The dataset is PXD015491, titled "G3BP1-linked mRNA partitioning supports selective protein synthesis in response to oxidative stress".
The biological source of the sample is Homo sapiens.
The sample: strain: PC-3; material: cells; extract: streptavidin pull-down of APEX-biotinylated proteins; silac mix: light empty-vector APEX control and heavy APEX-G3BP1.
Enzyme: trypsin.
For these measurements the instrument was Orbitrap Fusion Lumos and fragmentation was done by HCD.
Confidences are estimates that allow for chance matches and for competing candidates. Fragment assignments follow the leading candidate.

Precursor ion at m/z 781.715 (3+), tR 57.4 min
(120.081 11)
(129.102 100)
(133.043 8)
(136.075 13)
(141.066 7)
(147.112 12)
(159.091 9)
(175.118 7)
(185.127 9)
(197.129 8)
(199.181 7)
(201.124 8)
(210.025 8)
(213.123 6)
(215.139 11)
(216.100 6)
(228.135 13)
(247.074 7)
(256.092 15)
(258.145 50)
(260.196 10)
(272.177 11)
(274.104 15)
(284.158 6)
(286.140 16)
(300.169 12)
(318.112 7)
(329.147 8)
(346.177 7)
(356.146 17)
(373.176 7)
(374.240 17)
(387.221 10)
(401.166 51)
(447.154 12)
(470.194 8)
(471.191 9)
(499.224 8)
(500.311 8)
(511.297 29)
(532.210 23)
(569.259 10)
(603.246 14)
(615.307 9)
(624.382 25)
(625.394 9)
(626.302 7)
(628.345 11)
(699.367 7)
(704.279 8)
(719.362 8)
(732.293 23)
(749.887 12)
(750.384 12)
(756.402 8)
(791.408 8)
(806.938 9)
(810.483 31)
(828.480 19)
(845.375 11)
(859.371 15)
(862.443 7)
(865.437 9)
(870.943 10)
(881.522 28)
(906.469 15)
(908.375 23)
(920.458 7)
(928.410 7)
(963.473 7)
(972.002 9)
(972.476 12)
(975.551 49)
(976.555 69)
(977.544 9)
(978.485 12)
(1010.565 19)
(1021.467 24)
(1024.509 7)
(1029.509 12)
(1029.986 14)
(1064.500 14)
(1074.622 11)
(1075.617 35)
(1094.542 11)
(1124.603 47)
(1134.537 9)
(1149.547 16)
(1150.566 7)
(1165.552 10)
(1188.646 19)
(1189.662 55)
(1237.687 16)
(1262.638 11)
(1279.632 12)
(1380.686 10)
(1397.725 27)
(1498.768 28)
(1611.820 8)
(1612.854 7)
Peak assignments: 147.112 [y1 +K], 260.196 [y2 +L], 374.240 [y3 +N], 511.297 [y4 +H], 624.382 [y5 +L], 810.483 [y7 +SV], 881.522 [y8 +A], 1010.565 [y9 +E], 1124.603 [y10 +N], 1237.687 [y11 +L], 1397.725 [y12 +C[Carbamidomethyl]], 699.367 [y12++], 1498.768 [y13 +T], 749.887 [y13++], 870.943 [y15++ +EL], 906.469 [y16++ +A], 972.002 [y17++ +M], 1029.509 [y18++ +D], 286.140 [b2 +[Carbamidomethyl]-VE], 401.166 [b3 +D], 532.210 [b4 +M], 603.246 [b5 +A], 732.293 [b6 +E], 845.375 [b7 +L], 1380.686 [y12-NH3], 862.443 [y15-NH3++], 963.473 [y17-NH3++], 928.410 [b8-H2O], 129.102 [a1], 258.145 [a2], 373.176 [a3], 197.129 [int(LT-H2O)], 215.139 [int(LT)], 228.135 [int(LN)], 247.074 [int(DM)], 318.112 [int(DMA)], 447.154 [int(EDMA)], 133.043 [Imm-C(cam)], 750.384 [y13++ isotope]
First choice: [Carbamidomethyl]-VEDMAELTC[Carbamidomethyl]LNEASVLHNLK
Est. probability: 70%
Next best: VE[Carbamidomethyl]DMAELTC[Carbamidomethyl]LNEASVLHNLK, probability 5%; none of these, probability 25%
Too few site-determining ions to place the modification firmly.
Observed mass: 2342.123 Da